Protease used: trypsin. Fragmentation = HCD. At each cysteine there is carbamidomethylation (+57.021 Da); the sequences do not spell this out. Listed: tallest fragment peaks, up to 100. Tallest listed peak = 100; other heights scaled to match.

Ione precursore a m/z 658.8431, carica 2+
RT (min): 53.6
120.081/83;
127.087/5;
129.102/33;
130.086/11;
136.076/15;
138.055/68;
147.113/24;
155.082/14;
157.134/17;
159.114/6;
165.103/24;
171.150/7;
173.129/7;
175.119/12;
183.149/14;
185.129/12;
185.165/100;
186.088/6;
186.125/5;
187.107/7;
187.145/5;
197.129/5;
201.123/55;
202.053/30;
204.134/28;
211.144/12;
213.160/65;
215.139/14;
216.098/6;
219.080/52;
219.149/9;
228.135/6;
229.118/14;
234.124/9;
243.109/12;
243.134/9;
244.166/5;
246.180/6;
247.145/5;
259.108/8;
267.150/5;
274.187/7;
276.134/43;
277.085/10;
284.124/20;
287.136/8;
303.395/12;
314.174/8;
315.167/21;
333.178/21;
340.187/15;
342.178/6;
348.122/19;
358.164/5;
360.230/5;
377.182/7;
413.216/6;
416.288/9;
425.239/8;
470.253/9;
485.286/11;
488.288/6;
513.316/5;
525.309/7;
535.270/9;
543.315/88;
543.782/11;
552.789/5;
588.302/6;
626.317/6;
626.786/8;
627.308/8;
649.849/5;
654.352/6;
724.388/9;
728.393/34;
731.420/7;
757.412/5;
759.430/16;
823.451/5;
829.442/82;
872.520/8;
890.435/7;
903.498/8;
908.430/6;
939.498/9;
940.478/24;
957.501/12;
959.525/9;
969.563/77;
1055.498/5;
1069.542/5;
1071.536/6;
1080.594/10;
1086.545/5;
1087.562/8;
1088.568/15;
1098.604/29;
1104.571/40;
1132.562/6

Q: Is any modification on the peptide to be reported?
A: Yes. On the peptide: oxidation on M2.

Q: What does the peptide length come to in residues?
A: Number of residues: 12.

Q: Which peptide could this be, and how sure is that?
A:
1. AM(ox)EPLVDEGLVK [confident]

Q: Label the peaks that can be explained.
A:
y1 147.113
y2 246.180
y4 416.288
y7 759.430
y8 872.520
y9 969.563
y9^2 485.286
y10 1098.604
b2 219.080
b3 348.122
y1-H2O 129.102
y1-NH3 130.086
y10-H2O 1080.594
b2-CH4SO 155.082
b3-CH4SO 284.124
Likely co-fragmented peptide: LVFQTGQPIEGK, 2+, precursor 658.87. Ions: y2 204.134, b2 213.160, y3 333.178, b3 360.230, b4 488.288, y5 543.315, y7 728.393, y8 829.442, y9 957.501, y10 1104.571